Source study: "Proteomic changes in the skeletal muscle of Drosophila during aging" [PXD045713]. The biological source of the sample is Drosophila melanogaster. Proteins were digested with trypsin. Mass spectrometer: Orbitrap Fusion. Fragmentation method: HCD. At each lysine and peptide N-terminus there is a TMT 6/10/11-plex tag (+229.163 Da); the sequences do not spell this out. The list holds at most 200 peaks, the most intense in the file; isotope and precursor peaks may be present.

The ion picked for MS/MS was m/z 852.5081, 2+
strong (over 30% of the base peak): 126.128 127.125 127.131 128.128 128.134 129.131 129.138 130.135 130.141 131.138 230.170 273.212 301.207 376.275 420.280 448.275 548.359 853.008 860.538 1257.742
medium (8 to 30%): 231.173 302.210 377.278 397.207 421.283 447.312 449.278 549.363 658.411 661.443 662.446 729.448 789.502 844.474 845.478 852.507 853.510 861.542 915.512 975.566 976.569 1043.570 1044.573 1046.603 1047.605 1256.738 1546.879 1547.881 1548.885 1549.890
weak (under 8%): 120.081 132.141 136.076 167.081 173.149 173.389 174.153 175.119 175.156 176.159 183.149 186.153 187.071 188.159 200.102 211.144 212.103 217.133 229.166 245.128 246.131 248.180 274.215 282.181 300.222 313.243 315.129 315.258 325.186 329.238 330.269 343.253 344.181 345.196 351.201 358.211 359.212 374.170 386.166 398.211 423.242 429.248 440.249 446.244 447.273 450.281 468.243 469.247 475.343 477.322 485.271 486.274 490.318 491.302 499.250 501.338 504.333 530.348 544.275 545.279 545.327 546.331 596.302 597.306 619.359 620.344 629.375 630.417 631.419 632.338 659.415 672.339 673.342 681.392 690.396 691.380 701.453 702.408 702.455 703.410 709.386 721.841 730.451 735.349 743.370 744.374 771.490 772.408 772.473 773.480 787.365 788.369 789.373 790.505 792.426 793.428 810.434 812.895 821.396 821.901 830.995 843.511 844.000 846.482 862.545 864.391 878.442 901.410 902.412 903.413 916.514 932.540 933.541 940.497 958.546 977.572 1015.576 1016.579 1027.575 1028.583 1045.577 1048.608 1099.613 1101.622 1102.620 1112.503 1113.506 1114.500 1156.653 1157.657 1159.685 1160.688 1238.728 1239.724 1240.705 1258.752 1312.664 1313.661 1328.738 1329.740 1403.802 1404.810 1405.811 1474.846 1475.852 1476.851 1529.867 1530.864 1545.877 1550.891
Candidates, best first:
- AFPLADAQLTAK 0.99
Molecular formula: C73[13C]8H132N16[15N]2O21
Precursor mass error: -0.4 ppm
Share of listed intensity explained: 80%
Cleavages seen: 11 of 11
Protein match: NHP2-like protein 1 homolog (hoip, Q9U3Z7)
Position in protein: 9-20
Neutral mass: 1703.002 Da
Fragment annotation: 230.170 = intact tag, 301.207 = b1, 448.275 = b2, 127.131 = reporter ion, 128.128 = reporter ion, 376.275 = y1, 128.134 = reporter ion, 129.131 = reporter ion, 129.138 = reporter ion, 130.141 = reporter ion, 127.125 = reporter ion, 130.135 = reporter ion, 548.359 = y3, 131.138 = reporter ion, 420.280 = a2, 860.538 = y6, 273.212 = a1, 126.128 = reporter ion, 1257.742 = y10 M+1, 852.507 = precursor++, 844.474 = b6, 447.312 = y2, 1256.738 = y10, 449.278 = b2 M+1, 845.478 = b6 M+1, 661.443 = y4, 861.542 = y6 M+1, 658.411 = b4, 1044.573 = b8 M+1, 975.566 = y7, 1046.603 = y8, 302.210 = b1 M+1, 397.207 = internal PLAD, 1043.570 = b8, 789.502 = y5, 1047.605 = y8 M+1, 662.446 = y4 M+1, 549.363 = y3 M+1, 231.173 = intact tag M+1, 915.512 = b7, 421.283 = a2 M+1, 729.448 = b5, 976.569 = y7 M+1, 377.278 = y1 M+1, 545.327 = b3, 1258.752 = y10 M+2, 659.415 = b4 M+1, 630.417 = a4, 790.505 = y5 M+1, 596.302 = internal PLADAQ, 1157.657 = b9 M+1, 916.514 = b7 M+1, 183.149 = internal PL-CO, 730.451 = b5 M+1, 211.144 = internal PL, 245.128 = internal FP, 217.133 = internal FP-CO, 1156.653 = b9, 1160.688 = y9 M+1, 282.181 = internal PLA, 274.215 = a1 M+1, 120.081 = immonium F, 844.000 = precursor-NH3++, 1159.685 = y9, 468.243 = internal PLADA, 772.473 = y5-NH3, 1403.802 = y11, 597.306 = internal PLADAQ M+1, 546.331 = b3 M+1, 631.419 = a4 M+1, 846.482 = b6 M+2, 1015.576 = a8, 398.211 = internal PLAD M+1, 200.102 = internal AQ, 1045.577 = b8 M+2, 862.545 = y6 M+2, 1016.579 = a8 M+1, 1329.740 = b11 M+1, 701.453 = a5, 702.455 = a5 M+1, 315.129 = internal DAQ, 530.348 = y3-H2O, 187.071 = internal AD, 1239.724 = y10-H2O M+1, 1028.583 = y8-H2O, 1238.728 = y10-H2O, 1048.608 = y8 M+2, 773.480 = y5-NH3 M+1, 702.408 = y11++, 246.131 = internal FP M+1, 1328.738 = b11, 132.141 = reporter ion M+1, 358.211 = internal FPL, 469.247 = internal PLADA M+1, 450.281 = b2 M+2, 386.166 = internal ADAQ, 429.248 = internal FPLA, 771.490 = y5-H2O, 977.572 = y7 M+2, 958.546 = y7-NH3